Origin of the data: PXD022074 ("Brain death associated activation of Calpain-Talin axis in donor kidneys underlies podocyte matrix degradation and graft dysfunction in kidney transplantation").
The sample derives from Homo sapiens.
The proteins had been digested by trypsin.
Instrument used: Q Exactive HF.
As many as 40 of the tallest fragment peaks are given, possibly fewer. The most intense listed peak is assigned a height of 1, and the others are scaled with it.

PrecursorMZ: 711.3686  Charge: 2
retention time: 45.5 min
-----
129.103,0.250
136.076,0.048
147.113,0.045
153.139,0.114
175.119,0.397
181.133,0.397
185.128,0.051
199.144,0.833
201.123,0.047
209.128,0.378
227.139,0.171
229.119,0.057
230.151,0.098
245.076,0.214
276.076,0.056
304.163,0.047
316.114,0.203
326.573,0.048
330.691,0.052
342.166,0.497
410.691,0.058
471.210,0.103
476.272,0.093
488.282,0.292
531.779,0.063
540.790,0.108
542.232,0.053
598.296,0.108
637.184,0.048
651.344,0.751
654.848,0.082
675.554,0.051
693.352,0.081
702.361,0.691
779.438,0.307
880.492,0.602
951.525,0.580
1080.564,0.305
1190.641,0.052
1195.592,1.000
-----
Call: [Acetyl]-ALDEATKYALER
Confidence: 0.85
Modified residues: acetylation on the N-terminus
Elemental formula: C62H100N16O22
Mass error: +2.0 ppm
Share of listed intensity explained: 86%
Bonds covered: 10 of 11
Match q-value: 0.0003
Protein match: Medium-chain specific acyl-CoA dehydrogenase, mitochondrial (ACADM, P11310)
Location: 295-306
Order taken from the database: A9-L10
Peak assignments: 136.076 -> imm. Y, 175.119 -> y1, 185.128 -> int AL, 199.144 -> a2, 201.123 -> int LD-CO, 209.128 -> b2-H2O, 227.139 -> b2, 229.119 -> int LD, 230.151 -> int TK, 245.076 -> int DE, 304.163 -> y2, 316.114 -> int DEA, 342.166 -> b3, 471.210 -> b4, 476.272 -> y8++, 488.282 -> y4, 531.779 -> y9-H2O++, 540.790 -> y9++, 598.296 -> y10++, 651.344 -> y5, 654.848 -> y11++, 702.361 -> precursor-H2O++, 779.438 -> y6, 880.492 -> y7, 951.525 -> y8, 1080.564 -> y9, 1195.592 -> y10